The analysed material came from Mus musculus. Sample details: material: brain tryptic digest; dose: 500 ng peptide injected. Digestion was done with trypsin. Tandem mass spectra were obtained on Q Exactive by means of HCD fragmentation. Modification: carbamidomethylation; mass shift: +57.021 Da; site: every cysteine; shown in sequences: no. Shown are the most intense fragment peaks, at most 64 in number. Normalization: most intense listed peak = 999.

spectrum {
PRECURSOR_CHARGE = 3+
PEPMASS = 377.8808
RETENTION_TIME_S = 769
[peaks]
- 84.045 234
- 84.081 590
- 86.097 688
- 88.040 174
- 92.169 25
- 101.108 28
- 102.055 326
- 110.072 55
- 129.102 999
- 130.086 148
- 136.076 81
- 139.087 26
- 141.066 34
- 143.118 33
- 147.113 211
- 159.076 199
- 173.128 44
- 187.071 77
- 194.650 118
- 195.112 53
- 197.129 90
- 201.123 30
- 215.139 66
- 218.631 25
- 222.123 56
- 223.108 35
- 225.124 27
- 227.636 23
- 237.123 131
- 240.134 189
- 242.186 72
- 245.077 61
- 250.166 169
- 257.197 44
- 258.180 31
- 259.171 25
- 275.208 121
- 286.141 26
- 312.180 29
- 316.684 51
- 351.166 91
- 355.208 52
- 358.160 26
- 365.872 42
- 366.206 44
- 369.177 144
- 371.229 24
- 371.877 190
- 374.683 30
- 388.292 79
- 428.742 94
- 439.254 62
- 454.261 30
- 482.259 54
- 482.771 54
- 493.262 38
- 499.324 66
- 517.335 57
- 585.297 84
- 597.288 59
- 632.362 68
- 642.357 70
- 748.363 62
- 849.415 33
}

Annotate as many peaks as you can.
129.102 -> y1-H2O, 86.097 -> imm(L/I), 84.081 -> imm(K-NH3), 102.055 -> a1, 84.045 -> imm(E-H2O), 147.113 -> y1, 371.877 -> precursor-H2O 3+, 240.134 -> b2-H2O, 88.040 -> imm(D), 250.166 -> y4-H2O 2+, 130.086 -> y1-NH3, 369.177 -> b3-H2O, 275.208 -> y2, 194.650 -> y3 2+, 428.742 -> y7-H2O 2+, 388.292 -> y3, 242.186 -> int(LK), 632.362 -> y5, 499.324 -> y4-H2O, 245.077 -> int(DE), 597.288 -> b5-H2O, 517.335 -> y4, 482.259 -> b4-H2O, 316.684 -> y5 2+, 257.197 -> y2-H2O, 493.262 -> b8 2+, 258.180 -> y2-NH3, 101.108 -> imm(K), 358.160 -> int(ELD), 259.171 -> y4 2+, 371.229 -> int(KEL)

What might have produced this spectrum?
EKELDELKK (near certain, 99%)

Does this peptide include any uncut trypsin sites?
After K2 and K8; 2 in total.